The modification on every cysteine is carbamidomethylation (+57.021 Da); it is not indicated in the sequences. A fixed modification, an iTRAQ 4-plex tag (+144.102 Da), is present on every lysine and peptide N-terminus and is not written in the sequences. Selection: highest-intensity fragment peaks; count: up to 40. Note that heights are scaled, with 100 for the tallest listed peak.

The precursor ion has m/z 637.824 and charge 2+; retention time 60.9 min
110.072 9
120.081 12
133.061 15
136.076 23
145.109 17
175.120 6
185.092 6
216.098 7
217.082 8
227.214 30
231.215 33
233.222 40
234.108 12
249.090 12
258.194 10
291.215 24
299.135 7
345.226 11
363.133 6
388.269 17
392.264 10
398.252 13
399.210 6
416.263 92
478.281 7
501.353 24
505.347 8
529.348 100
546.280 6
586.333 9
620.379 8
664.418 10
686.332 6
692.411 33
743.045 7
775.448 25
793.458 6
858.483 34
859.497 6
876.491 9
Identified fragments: 133.061: y1; 136.076: Imm-Y; 145.109: intact tag; 216.098: y2-H2O; 217.082: y2-NH3; 234.108: y2; 249.090: internal-TM[Oxidation]; 258.194: b1; 345.226: b2; 363.133: y3-H2O; 388.269: a3; 398.252: b3-H2O; 416.263: b3; 501.353: a4; 529.348: b4; 664.418: a5; 692.411: b5; 775.448: b6-H2O; 793.458: b6; 876.491: b7-H2O
Best match: LSALYTTM[Oxidation]TN (99%)
Mods: oxidation on M8
Chemical formula: C52[13C]3H91N12[15N]O19S
Calculated monoisotopic mass: 1273.6346 Da
Backbone bonds with an ion: 8 of 9
Protein: ATP synthase subunit delta (atpH, Q5F4Z3)
Position in protein: 168-177
Organism: Neisseria gonorrhoeae
Order not fixed by the main ion series: T7-M8

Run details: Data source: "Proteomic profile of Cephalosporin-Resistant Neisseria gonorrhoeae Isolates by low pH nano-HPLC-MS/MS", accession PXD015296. Biological source: Neisseria gonorrhoeae. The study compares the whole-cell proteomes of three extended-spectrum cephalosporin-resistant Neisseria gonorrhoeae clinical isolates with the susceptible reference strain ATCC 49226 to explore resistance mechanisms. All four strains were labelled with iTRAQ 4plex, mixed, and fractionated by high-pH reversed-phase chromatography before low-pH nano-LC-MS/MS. Conditions of this sample: material: cells; medium: GC agar; time: 20 h growth; extract: whole-cell lysate, tryptic peptides; itraq channels: reference strain ATCC 49226 (114) and three cephalosporin-resistant clinical isolates (115, 116, 117). The protease used was trypsin. Acquisition was done on Q Exactive.